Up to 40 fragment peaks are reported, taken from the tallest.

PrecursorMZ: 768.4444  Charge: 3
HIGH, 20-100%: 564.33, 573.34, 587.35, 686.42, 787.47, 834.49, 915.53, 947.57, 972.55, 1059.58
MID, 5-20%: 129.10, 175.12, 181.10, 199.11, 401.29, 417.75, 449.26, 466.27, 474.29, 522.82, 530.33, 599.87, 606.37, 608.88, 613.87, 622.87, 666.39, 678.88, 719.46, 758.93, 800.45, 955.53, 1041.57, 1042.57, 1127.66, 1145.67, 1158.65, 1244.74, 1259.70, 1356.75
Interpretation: unknown
Observed mass: 2302.311 Da

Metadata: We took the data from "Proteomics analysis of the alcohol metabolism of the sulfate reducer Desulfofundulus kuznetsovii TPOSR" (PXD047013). Derived from Desulfofundulus sp. TPOSR. Sample details: strain: TPOSR (DSM 110707); genome: GCF_011393055.1; material: cells; treatment: lactate (20 mM) as electron donor; time: mid-exponential phase. The sample was digested using trypsin. Mass spectrometer Orbitrap Exploris 480, fragmentation HCD.